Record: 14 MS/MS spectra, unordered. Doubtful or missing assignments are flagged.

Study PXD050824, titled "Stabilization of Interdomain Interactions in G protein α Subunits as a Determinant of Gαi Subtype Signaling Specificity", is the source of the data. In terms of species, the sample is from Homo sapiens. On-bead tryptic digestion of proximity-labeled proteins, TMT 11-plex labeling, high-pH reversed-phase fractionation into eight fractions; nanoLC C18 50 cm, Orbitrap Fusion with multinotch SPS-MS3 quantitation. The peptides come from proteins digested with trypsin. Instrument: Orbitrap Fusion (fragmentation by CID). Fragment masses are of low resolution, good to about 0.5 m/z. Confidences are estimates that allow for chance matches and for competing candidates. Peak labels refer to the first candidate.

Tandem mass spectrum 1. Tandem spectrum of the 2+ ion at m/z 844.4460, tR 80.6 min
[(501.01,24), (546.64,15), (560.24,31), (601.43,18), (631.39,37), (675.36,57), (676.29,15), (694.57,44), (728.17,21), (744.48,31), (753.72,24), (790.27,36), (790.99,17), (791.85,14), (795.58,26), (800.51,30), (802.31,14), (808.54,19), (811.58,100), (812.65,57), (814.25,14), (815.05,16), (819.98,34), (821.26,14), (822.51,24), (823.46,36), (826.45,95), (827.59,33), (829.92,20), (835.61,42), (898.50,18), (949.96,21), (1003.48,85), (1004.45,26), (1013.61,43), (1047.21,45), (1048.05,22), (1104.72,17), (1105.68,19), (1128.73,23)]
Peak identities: 560.24 y5; 675.36 y6; 790.27 y7; 601.43 b4; 898.50 b7; 1013.61 b8; 1128.73 b9; 835.61 p-H2O^2; 676.29 y6 iso1
Putative peptide: [TMT6plex]-NTGVILAN[Deamidated]DANAER (confidence 0.45)
Observed mass: 1686.877 Da

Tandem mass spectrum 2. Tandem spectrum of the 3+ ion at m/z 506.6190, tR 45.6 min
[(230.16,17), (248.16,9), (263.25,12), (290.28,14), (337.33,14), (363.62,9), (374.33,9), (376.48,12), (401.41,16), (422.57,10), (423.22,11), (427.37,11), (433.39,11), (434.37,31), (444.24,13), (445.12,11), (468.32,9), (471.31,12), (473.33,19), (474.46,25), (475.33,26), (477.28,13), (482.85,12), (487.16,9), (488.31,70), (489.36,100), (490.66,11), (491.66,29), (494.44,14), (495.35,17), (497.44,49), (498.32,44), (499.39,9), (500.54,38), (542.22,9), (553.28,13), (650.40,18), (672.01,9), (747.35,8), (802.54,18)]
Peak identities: 553.28 y5; 650.40 y6; 747.35 y7; 374.33 y7^2; 423.22 y8^2; 473.33 y9^2; 337.33 b4^2; 434.37 b6^2; 482.85 b7^2; 672.01 b11^2; 497.44 b2-H2O; 500.54 p-H2O^3
Putative peptide: [TMT6plex]-REGTPPPPPPSR with an M+1 precursor (confidence 0.98)
Backbone bonds with an ion: 6 of 11; Observed mass: 1516.835 Da (M+1 peak)

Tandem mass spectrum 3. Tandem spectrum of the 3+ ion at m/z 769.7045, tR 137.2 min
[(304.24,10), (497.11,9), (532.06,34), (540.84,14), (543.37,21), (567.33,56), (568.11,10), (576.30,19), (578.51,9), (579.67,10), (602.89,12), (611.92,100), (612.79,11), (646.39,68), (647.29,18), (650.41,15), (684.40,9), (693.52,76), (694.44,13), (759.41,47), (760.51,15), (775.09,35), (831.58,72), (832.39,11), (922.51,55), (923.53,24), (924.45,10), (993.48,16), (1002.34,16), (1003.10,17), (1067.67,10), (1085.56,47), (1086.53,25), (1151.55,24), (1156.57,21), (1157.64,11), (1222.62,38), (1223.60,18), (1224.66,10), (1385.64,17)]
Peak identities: 304.24 y2; 646.39 y5; 759.41 y6; 922.51 y7; 1085.56 y8; 543.37 y8^2; 1156.57 y9; 650.41 b3; 993.48 b6; 540.84 b7^2; 1151.55 b8; 576.30 b8^2; 1222.62 b9; 611.92 b9^2; 1385.64 b10; 693.52 b10^2; 775.09 b11^2; 831.58 b12^2; 1002.34 b15^2; 567.33 b8-H2O^2; 602.89 b9-H2O^2; 684.40 b10-H2O^2; 647.29 y5 iso1; 760.51 y6 iso1; 923.53 y7 iso1; 1086.53 y8 iso1; 1157.64 y9 iso1; 1223.60 b9 iso1
Putative peptide: [TMT6plex]-EYQLN[Deamidated]DSAAYYLNDLER (confidence 0.90)
Backbone bonds with an ion: 9 of 16; Observed mass: 2306.092 Da

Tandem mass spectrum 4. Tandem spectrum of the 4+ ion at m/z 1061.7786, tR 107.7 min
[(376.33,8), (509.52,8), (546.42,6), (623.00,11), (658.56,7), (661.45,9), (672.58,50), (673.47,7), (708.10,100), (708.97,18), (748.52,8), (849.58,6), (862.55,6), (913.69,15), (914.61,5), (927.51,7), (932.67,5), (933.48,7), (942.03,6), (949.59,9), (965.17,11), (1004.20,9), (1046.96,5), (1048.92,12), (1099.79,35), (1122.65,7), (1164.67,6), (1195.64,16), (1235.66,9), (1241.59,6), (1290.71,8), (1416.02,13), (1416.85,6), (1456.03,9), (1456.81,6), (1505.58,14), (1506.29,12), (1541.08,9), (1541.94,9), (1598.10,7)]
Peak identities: 376.33 y1; 661.45 y4; 748.52 y5; 862.55 y6; 949.59 y7; 1164.67 y9; 1235.66 y10; 1416.02 y25^2; 509.52 b8^2; 623.00 b10^2; 672.58 b11^2; 708.10 b12^2; 849.58 b15^2; 913.69 b16^2; 942.03 b17^2; 1456.03 b26^2; 1505.58 b27^2; 1541.08 b28^2; 1598.10 b29^2; 932.67 y7-NH3
Putative peptide: [TMT6plex]-STRPGSSDINVAPGEQGPDQEETNTLVANTSNSN[Deamidated]GLK[TMT6plex] (confidence 0.85)
Backbone bonds with an ion: 16 of 36; Observed mass: 4243.085 Da

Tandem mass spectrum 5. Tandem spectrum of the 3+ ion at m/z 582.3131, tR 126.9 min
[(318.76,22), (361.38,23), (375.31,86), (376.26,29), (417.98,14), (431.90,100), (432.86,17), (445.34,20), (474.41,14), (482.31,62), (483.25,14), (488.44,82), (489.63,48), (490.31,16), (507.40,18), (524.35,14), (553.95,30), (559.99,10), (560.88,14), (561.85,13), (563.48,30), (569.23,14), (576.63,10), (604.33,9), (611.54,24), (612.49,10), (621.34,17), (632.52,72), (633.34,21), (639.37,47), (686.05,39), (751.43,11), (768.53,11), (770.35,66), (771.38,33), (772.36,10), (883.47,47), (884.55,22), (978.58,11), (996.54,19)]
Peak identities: 524.35 y4; 639.37 y5; 770.35 y6; 883.47 y7; 996.54 y8; 632.52 y11^2; 482.31 b2; 318.76 b4^2; 375.31 b5^2; 431.90 b6^2; 488.44 b7^2; 553.95 b8^2; 611.54 b9^2; 621.34 y5-H2O; 978.58 y8-H2O; 576.63 p-H2O^3; 483.25 b2 iso1; 771.38 y6 iso1; 884.55 y7 iso1
Putative peptide: [TMT6plex]-N[Deamidated]HPGLLLMDTTFR (confidence 0.98)
Backbone bonds with an ion: 7 of 12; Observed mass: 1743.917 Da

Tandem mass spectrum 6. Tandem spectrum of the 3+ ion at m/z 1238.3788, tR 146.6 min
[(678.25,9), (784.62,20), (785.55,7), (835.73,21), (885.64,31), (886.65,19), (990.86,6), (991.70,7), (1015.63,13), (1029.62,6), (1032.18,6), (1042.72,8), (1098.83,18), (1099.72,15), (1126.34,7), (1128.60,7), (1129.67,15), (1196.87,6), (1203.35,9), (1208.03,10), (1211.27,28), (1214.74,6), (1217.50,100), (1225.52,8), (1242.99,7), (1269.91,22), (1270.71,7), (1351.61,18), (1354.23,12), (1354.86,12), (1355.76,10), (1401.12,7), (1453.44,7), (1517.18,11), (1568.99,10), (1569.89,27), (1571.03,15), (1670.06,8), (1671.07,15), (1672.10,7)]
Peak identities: 1015.63 b7; 1128.60 b8; 1354.86 b10; 678.25 b10^2; 1568.99 b12; 1670.06 b13; 835.73 b13^2; 784.62 y5-H2O; 885.64 b6-NH3; 785.55 y5-H2O iso1; 886.65 b6-NH3 iso1; 1355.76 b10 iso1
Putative peptide: [TMT6plex]-SENVQDLLLLDVTPLSLGIETAGGVM[Oxidation]TVLIK[TMT6plex] (confidence 0.55)
Observed mass: 3712.115 Da

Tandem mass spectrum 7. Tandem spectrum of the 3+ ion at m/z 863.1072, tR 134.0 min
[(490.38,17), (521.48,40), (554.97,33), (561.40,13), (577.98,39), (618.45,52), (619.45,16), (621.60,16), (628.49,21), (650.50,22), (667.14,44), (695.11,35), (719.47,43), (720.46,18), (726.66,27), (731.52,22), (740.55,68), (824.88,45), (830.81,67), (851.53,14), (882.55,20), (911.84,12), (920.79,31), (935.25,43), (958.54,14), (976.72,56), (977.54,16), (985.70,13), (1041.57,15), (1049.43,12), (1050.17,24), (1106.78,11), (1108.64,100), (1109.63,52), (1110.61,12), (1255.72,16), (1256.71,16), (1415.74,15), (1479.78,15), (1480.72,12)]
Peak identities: 490.38 y2; 561.40 y3; 618.45 y4; 719.47 y5; 882.55 y6; 1108.64 y8; 554.97 y8^2; 1255.72 y9; 628.49 y9^2; 1415.74 y10; 920.79 y14^2; 958.54 b6; 667.14 b9^2; 1479.78 b10; 740.55 b10^2; 935.25 b13^2; 985.70 b14^2; 1049.43 b16^2; 1106.78 b17^2; 650.50 b4-H3PO4; 1041.57 b7-H2O; 731.52 b10-H2O^2; 976.72 b14-H2O^2; 830.81 p-H3PO4^3; 619.45 y4 iso1; 1109.63 y8 iso1; 1480.72 b10 iso1
Putative peptide: [TMT6plex]-ITHS[Phospho]PLTIC[Carbamidomethyl]FPEYTGANK[TMT6plex] (confidence 0.70); alternatively [TMT6plex]-IT[Phospho]HSPLTIC[Carbamidomethyl]FPEYTGANK[TMT6plex] (confidence 0.10)
Observed mass: 2586.300 Da

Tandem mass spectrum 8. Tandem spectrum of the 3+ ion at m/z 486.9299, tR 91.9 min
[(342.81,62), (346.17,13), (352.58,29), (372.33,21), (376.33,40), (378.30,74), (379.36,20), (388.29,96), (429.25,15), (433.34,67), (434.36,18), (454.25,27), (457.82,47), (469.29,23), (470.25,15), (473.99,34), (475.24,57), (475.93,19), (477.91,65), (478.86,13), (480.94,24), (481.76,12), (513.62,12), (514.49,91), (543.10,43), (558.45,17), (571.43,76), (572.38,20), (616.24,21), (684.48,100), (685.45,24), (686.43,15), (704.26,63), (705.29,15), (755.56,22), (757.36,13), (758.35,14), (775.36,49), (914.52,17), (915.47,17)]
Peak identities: 346.17 y3; 475.24 y4; 704.26 y6; 352.58 y6^2; 775.36 y7; 388.29 y7^2; 571.43 b3; 684.48 b4; 755.56 b5; 378.30 b5^2; 757.36 y7-H2O; 758.35 y7-NH3; 480.94 p-H2O^3; 572.38 b3 iso1; 685.45 b4 iso1; 705.29 y6 iso1
Putative peptide: [TMT6plex]-VEIIANDQ[Deamidated]GNR (confidence 0.70); alternatively [TMT6plex]-VEIIANDQGN[Deamidated]R (confidence 0.10); alternatively [TMT6plex]-VEIIAN[Deamidated]DQGNR (confidence 0.10)
Observed mass: 1457.768 Da

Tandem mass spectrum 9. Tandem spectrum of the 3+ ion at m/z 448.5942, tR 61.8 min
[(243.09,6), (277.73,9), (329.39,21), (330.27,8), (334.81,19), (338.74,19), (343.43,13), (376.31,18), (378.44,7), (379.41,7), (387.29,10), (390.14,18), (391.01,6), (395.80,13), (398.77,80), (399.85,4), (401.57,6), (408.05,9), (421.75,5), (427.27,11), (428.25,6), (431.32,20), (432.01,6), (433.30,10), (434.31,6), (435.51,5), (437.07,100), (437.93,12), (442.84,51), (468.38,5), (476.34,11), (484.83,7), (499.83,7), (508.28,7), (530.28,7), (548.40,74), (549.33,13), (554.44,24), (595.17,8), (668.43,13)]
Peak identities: 376.31 y1; 433.30 y2; 548.40 y3; 338.74 y4^2; 395.80 y5^2; 508.28 y7^2; 329.39 b1; 554.44 b3; 668.43 b4; 334.81 b4^2; 398.77 b5^2; 484.83 b7^2; 442.84 p-H2O^3; 549.33 y3 iso1
Putative peptide: [TMT6plex]-VPQNQN[Deamidated]GK[TMT6plex] (confidence 0.95)
Backbone bonds with an ion: 6 of 7; Observed mass: 1342.761 Da

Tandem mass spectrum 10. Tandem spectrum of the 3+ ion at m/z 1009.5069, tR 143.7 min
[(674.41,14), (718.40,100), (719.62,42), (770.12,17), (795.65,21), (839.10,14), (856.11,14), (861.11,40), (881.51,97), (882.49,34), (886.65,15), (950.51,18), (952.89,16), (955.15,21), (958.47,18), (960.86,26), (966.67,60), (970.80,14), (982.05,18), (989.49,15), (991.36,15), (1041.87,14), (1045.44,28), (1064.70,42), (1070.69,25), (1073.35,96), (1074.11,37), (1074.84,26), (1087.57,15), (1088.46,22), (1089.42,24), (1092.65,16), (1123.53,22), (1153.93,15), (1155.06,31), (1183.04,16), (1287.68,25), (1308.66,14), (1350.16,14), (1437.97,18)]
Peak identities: 718.40 y6; 881.51 y7; 1287.68 y10; 958.47 y18^2; 1073.35 b20^2; 1155.06 b21^2; 1064.70 b20-H2O^2; 950.51 b18^2 or b7-NH3; 1308.66 b24-H2O^2 or y26-H2O^2; 882.49 y7 iso1
Putative peptide: [TMT6plex]-YFAGN[Deamidated]LASGGAAGATSLC[Carbamidomethyl]FVYPLDFAR (confidence 0.25); alternatively [TMT6plex]-YFAGNLASGGAAGATSLC[Carbamidomethyl]FVYPLDFAR with an M+1 precursor (confidence 0.15)
Observed mass: 3025.499 Da

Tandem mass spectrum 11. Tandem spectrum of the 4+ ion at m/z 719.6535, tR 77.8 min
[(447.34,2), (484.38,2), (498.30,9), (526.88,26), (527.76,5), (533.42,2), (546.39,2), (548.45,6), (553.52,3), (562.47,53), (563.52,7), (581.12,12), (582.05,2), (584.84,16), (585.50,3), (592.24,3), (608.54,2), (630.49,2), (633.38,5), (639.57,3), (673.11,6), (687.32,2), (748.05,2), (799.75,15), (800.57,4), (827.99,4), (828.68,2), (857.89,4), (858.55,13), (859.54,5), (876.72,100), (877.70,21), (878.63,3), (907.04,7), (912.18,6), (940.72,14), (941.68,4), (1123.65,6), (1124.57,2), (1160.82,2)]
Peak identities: 447.34 y2; 546.39 y3; 1160.82 y7; 581.12 y7^2; 799.75 y12^2; 876.72 y14^2; 584.84 y14^3; 912.18 y15^2; 940.72 y16^2; 633.38 b4; 858.55 b6; 498.30 b7^2; 526.88 b8^2; 1123.65 b9; 639.57 b11^2; 562.47 b3 or b9^2; 859.54 b6 iso1; 1124.57 b9 iso1
Putative peptide: [TMT6plex]-ATC[Carbamidomethyl]APQHGAPGPGPADASK[TMT6plex]VVAK[TMT6plex] with an M+1 precursor (confidence 0.99)
Backbone bonds with an ion: 9 of 22; Observed mass: 2874.585 Da (M+1 peak)

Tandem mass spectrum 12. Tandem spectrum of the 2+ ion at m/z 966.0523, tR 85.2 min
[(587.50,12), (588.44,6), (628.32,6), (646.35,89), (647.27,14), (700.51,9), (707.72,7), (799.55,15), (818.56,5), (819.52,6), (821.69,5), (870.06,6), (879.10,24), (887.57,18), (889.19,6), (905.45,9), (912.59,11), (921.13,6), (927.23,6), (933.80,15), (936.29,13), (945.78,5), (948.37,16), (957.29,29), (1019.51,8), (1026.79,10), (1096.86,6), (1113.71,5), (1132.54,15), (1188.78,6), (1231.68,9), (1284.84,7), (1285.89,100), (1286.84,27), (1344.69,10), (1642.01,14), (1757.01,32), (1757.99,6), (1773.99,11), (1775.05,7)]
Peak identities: 646.35 y6; 818.56 y8; 905.45 y9; 1019.51 y10; 1132.54 y11; 1231.68 y12; 1344.69 y13; 587.50 b1; 700.51 b2; 799.55 b3; 912.59 b4; 1026.79 b5; 1113.71 b6; 1285.89 b8; 707.72 b10^2; 1642.01 b12; 821.69 b12^2; 1757.01 b13; 879.10 b13^2; 628.32 y6-H2O; 1096.86 b6-NH3; 870.06 b13-H2O^2; 957.29 p-H2O^2; 588.44 b1 iso1; 647.27 y6 iso1; 1286.84 b8 iso1; 1757.99 b13 iso1
Putative peptide: [TMT6plex]-K[TMT6plex]LVINSGN[Deamidated]GAVEDR (confidence 0.98)
Backbone bonds with an ion: 10 of 13; Observed mass: 1930.090 Da

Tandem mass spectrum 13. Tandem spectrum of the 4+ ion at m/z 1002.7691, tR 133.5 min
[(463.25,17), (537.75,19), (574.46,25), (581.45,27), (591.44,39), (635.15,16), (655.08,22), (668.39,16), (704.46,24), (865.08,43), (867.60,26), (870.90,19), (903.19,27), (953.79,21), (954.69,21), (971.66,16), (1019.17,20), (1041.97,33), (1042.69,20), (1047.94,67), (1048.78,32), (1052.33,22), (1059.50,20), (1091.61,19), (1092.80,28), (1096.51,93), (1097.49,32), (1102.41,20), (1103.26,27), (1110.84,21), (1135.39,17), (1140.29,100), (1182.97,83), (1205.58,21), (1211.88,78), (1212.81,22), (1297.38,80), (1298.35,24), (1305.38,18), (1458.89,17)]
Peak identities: 463.25 y2; 591.44 y3; 704.46 y4; 867.60 y5; 954.69 y6; 1052.33 y15^2; 1297.38 y19^2; 865.08 y19^3; 581.45 b3; 668.39 b4; 635.15 b9^2; 903.19 b13^2; 953.79 b14^2; 971.66 b21^3; 1019.17 b23^3; 1047.94 b24^3; 1140.29 b26^3; 1182.97 b27^3; 1211.88 b28^3; 574.46 y3-NH3; 1102.41 b25^3 or y16^2
Putative peptide: [TMT6plex]-ITHSP[Oxidation]LTIC[Carbamidomethyl]FPEYTGANK[TMT6plex]YDEAASYIQSK[TMT6plex] (confidence 0.20); alternatively [TMT6plex]-ITHSPLTIC[Carbamidomethyl]FP[Oxidation]EYTGANK[TMT6plex]YDEAASYIQSK[TMT6plex] (confidence 0.15)
Observed mass: 4007.047 Da

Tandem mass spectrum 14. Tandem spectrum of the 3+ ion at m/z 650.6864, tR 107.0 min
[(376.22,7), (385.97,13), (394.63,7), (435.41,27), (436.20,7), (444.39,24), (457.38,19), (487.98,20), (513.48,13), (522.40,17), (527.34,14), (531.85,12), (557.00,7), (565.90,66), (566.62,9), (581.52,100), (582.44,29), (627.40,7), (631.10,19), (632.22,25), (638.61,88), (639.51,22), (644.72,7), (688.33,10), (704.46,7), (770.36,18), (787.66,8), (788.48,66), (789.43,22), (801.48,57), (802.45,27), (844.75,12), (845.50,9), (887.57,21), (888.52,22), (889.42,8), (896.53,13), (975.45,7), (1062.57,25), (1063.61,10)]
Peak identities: 704.46 y6; 801.48 y7; 888.52 y8; 975.45 y9; 1062.57 y10; 581.52 y11^2; 632.22 y12^2; 788.48 b5; 887.57 b6; 844.75 b14^2; 770.36 b5-H2O; 522.40 b8-H2O^2; 565.90 b9-H2O^2; 644.72 p-H2O^3; 789.43 b5 iso1; 802.45 y7 iso1; 889.42 y8 iso1; 1063.61 y10 iso1
Putative peptide: [TMT6plex]-DTLQTVSSSPVTEISR with an M+1 precursor (confidence 0.99)
Backbone bonds with an ion: 8 of 15; Observed mass: 1949.037 Da (M+1 peak)